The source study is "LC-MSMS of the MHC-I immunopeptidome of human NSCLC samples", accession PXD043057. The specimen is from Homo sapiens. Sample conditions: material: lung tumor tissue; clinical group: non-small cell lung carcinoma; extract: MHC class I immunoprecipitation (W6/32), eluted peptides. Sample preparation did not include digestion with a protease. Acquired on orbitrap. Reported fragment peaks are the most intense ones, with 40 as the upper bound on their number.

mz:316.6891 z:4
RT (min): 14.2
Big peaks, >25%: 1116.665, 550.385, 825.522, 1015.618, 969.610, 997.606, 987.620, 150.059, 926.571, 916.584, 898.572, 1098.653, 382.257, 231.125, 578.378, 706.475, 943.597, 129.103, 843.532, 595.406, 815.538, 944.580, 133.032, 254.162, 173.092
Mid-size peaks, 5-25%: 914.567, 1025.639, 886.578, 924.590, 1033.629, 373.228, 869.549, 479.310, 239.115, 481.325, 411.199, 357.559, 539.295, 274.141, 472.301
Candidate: PRKPVKHTAMV
Estimated confidence: 98%
Other contenders: none found
Molecular formula: C56H98N18O13S | Monoisotopic mass: 1262.7281 Da | Mass error: -0.7 ppm | Intensity explained: 53% | Cleavages seen: 8 of 10 | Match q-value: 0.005 | Protein match: Filamin-A (FLNA, P21333) | Position in protein: 737-747 | Species: Homo sapiens | Order taken from the database: P1-R2, M10-V11
Peak labels:
b2 254.16
b3 382.26
b4 479.31
RKPV internal 481.33
a5 550.39
b5 578.38
b6 706.48
a7 815.54
b7-H2O 825.52
b7 843.53
a8 916.58
b8-H2O 926.57
b8 944.58
a9 987.62
b9-H2O 997.61
b9 1015.62